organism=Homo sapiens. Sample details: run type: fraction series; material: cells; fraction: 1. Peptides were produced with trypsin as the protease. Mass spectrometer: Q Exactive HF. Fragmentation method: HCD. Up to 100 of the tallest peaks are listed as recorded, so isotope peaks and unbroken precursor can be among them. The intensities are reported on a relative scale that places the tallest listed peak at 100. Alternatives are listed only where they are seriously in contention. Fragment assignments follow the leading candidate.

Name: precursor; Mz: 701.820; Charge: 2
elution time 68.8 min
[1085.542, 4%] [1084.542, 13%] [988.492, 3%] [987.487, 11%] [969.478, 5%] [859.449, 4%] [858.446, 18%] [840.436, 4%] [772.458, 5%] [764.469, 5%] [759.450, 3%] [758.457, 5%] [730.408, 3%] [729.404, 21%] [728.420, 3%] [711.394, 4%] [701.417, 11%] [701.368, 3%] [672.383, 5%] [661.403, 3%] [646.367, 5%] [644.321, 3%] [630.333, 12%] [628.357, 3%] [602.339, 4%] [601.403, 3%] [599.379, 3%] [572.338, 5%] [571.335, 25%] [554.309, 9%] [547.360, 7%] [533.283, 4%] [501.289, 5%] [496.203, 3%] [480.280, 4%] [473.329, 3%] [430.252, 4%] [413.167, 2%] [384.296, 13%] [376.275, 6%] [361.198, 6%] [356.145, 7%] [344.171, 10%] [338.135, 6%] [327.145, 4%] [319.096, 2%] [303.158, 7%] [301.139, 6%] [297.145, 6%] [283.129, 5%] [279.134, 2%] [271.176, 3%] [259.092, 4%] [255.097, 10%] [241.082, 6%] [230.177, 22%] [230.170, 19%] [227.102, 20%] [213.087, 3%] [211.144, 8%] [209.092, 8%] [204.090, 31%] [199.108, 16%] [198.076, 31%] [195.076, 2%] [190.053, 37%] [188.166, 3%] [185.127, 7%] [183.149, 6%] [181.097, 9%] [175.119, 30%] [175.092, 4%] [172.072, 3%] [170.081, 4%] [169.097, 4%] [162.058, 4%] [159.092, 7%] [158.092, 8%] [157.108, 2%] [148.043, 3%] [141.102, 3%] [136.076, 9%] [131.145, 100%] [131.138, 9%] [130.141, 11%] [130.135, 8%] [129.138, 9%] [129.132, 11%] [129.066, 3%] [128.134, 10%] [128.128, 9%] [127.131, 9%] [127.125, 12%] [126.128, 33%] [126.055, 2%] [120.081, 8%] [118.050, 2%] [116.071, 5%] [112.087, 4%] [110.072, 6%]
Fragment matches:
R-NH3 immonium: 112.087
reporter ion: 126.128
reporter ion: 127.125
reporter ion: 127.131
reporter ion: 128.128
reporter ion: 128.134
reporter ion: 129.132
reporter ion: 129.138
reporter ion: 130.135
reporter ion: 130.141
reporter ion: 131.138
reporter ion: 131.145
y1-H2O+: 157.108
y1-NH3+: 158.092
W immonium: 159.092
a1+: 162.058
y1+: 175.119
b1+: 190.053
b2-CH4SO+: 255.097
b2+: 319.096
internal-EPE-H2O: 338.135
y2-NH3+: 344.171
internal-EPE: 356.145
y2+: 361.198
internal-PEEG: 413.167
y4-NH3+: 554.309
y4+: 571.335
y4+ isotope: 572.338
y5+: 672.383
y6-H2O+: 711.394
y6+: 729.404
y6+ isotope: 730.408
y7-H2O+: 840.436
y7+: 858.446
y7+ isotope: 859.449
y8-H2O+: 969.478
y8+: 987.487
y8+ isotope: 988.492
y9+: 1084.542
y9+ isotope: 1085.542
Possible peptides: {"[Acetyl]-M[Oxidation]EPEEGTPLWR": 0.99}
Modified residues: acetylation on the N-terminus and oxidation on M1
Molecular formula: C61H91N15O21S
Calculated mass: 1401.6235 Da
Bond coverage: 9 of 10
Protein match: COMM domain-containing protein 8 (COMMD8, Q9NX08)